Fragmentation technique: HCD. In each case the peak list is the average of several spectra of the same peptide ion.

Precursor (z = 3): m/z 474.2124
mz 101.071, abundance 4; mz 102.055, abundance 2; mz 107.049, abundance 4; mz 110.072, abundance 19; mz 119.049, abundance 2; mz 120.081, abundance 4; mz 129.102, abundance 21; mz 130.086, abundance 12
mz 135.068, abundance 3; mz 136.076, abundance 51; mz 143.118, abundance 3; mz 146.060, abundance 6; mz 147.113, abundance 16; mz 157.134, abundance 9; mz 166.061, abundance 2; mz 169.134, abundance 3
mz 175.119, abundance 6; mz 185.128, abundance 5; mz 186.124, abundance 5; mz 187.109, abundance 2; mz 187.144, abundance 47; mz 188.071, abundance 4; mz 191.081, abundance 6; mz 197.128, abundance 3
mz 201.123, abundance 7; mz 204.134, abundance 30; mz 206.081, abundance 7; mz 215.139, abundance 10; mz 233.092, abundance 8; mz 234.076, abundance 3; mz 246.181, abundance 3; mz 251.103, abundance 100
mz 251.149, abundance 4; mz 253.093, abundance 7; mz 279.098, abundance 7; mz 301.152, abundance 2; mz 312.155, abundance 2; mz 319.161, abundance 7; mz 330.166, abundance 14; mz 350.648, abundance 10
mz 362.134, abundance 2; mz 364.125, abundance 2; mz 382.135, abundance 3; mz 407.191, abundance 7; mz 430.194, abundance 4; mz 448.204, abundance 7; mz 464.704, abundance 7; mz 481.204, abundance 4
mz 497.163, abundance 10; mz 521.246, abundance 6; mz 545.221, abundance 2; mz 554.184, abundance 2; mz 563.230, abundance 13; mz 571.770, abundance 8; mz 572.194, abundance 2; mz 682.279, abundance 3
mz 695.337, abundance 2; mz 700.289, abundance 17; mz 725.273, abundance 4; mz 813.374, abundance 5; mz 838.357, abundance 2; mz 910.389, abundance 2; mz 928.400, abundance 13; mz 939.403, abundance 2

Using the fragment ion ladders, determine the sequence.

Precursor m/z 474.2124 at 3+ works out to 1419.615 Da neutral mass.

Stepping through the y ions from the C-terminus, beginning from water plus a proton (19.018):
y1 147.113: +128.095 = K
y2 204.134: +57.021 = G
y3 319.161: +115.027 = D
y4 448.204: +129.043 = E
y5 563.230: +115.026 = D
y6 700.289: +137.059 = H
y7 813.374: +113.085 = L/I
y8 928.400: +115.026 = D
Difference between MH+ and the last y ion: 492.22 = an unread stretch

So far the sequence reads <492.22>DLHDEDGK, with masses in place of the unread parts. Mass does not tell L from I, so L stands for either.

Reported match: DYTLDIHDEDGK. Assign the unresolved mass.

492.22: DYTL, 492.222 by calculation
Peptide mass: 1419.615 Da (calculated).

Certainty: 99%
Ions assigned:
102.06 → E immonium
110.07 → H immonium
129.10 → y1-18
130.09 → y1-17
136.08 → Y immonium
147.11 → y1
186.12 → y2-18
187.11 → y2-17
187.14 → internal TL-28
197.13 → internal TL-18
204.13 → y2
215.14 → internal TL
251.10 → a2
251.15 → internal IH
253.09 → internal HD
279.10 → b2
301.15 → y3-18
312.16 → internal TLD-18
319.16 → y3
330.17 → internal TLD
350.65 → y6(2+)
362.13 → b3-18
364.13 → internal HDE-18
382.14 → internal HDE
407.19 → y7(2+)
430.19 → y4-18
448.20 → y4
464.70 → y8(2+)
481.20 → internal DIHD
497.16 → internal HDED
521.25 → y9(2+)
545.22 → y5-18
563.23 → y5
571.77 → y10(2+)
682.28 → y6-18
700.29 → y6
813.37 → y7
910.39 → y8-18
928.40 → y8